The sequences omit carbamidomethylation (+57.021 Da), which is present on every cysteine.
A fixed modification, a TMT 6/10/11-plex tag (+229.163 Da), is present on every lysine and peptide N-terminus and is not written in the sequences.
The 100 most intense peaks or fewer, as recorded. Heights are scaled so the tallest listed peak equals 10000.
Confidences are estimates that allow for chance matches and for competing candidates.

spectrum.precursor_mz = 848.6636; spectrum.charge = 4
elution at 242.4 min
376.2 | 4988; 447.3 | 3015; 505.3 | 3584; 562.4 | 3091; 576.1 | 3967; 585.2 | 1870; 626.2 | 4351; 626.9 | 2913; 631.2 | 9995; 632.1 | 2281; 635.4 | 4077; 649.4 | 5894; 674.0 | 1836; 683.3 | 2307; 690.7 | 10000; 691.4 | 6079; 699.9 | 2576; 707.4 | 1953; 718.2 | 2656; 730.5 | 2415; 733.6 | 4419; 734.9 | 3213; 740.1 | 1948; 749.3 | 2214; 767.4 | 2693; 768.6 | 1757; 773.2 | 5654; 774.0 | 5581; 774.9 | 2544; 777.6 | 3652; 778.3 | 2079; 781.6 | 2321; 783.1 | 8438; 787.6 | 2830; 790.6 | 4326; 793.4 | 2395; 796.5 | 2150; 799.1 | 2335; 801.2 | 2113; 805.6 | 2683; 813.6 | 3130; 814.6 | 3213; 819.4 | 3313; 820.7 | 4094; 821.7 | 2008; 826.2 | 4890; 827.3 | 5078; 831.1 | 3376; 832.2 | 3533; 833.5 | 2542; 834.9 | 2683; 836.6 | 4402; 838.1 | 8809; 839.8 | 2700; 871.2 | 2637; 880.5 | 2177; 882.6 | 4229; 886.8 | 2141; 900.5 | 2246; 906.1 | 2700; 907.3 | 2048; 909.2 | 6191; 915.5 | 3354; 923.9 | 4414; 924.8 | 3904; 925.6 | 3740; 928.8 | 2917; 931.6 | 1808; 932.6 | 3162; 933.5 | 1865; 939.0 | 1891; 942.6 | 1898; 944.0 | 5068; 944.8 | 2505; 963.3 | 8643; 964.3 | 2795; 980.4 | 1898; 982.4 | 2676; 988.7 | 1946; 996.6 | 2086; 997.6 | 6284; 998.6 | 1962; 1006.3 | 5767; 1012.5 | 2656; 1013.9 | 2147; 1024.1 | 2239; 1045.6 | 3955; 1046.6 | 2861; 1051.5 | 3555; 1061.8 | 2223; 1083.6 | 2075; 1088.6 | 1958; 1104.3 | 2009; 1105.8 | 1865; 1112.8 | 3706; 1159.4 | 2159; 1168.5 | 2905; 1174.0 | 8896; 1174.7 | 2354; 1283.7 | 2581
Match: TACQEYSVTEFQPLYYVAESFSDAK - 0.99
PTMs: only the fixed ones
Chemical formula: C148[13C]8H229N31[15N]2O49S
Theoretical neutral mass: 3390.6372 Da
Mass error: -3.5 ppm
Intensity explained: 15%
Cleavages seen: 15 of 24
Species: Rattus norvegicus
Neutral mass: 3390.625 Da
Residues whose order the peaks leave open: T1-E5, S7-V8, T9-E10, Q12-L14, E19-S20
Fragment ions: 376.2 (y1), 447.3 (y2), 562.4 (y3), 649.4 (y4), 796.5 (y5), 819.4 (b5), 923.9 (y14++), 942.6 (b14++), 982.4 (b6), 997.6 (y15++), 1012.5 (y7), 1024.1 (b15++), 1083.6 (y8), 1105.8 (b16++), 1112.8 (y17++), 1168.5 (b8)

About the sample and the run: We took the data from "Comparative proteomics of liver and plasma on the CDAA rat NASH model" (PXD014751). Sample organism: Rattus norvegicus. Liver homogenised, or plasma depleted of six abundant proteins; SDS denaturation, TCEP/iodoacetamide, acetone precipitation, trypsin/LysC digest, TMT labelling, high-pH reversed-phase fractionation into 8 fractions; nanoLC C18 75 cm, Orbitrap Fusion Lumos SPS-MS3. Conditions of this sample: strain: Han Wistar (RjHan:WI); time: 12 weeks on diet; diet: CDAA and CSAA animals mixed in one TMT plex. Digestion: trypsin. Run on Orbitrap Fusion Lumos, fragmented with CID. Fragment m/z values are accurate only to about 0.5.